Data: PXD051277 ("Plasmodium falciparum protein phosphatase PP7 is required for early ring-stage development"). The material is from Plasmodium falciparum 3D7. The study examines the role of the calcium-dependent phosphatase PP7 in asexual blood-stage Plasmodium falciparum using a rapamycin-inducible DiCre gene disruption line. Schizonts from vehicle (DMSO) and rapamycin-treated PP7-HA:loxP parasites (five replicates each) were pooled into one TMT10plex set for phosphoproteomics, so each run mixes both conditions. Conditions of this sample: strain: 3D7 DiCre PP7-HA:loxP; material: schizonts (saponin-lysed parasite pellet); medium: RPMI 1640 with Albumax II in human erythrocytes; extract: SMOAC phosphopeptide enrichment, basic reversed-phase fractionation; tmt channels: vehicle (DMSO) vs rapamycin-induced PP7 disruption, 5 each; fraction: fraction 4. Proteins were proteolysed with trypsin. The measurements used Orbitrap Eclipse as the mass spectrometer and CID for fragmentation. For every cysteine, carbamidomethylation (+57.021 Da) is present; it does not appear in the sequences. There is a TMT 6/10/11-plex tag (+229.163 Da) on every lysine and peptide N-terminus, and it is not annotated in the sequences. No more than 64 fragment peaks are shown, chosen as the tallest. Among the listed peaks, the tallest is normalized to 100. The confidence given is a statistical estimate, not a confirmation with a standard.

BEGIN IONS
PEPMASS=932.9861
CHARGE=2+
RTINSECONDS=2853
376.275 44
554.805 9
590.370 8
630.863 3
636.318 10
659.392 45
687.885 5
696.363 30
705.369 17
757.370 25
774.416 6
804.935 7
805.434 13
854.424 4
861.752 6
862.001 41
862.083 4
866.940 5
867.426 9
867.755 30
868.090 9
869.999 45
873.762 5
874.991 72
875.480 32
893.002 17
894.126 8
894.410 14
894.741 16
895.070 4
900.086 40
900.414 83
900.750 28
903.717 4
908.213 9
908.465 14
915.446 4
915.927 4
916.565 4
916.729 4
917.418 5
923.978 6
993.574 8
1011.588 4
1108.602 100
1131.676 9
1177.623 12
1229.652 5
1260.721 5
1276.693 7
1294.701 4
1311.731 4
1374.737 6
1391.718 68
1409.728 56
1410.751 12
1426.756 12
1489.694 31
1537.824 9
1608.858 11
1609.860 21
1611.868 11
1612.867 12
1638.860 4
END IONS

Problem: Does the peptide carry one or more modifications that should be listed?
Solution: The answer is yes: phosphorylation on S6.

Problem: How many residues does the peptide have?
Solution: Residues: 9.

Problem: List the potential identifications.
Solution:
* YNEKDS[+79.9663]VDK (confidence 99%)

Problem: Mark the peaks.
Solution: 376.28 = y1, 554.81 = b5++, 590.37 = y3, 630.86 = y7-H3PO4++, 636.32 = b3, 659.39 = y4-H3PO4, 687.89 = y8-H3PO4++, 696.36 = b8-H3PO4++, 757.37 = y4, 774.42 = y5-H3PO4, 923.98 = p-H2O++, 993.57 = b4, 1108.60 = b5, 1131.68 = y6-H3PO4, 1177.62 = b6-H3PO4, 1229.65 = y6, 1260.72 = y7-H3PO4, 1276.69 = b7-H3PO4, 1391.72 = b8-H3PO4, 1489.69 = b8

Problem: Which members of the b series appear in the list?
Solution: b3, b4, b5 and b8.

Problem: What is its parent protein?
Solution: Uncharacterized protein (PF3D7_0813100, Q8IAW6), residues 47 to 55.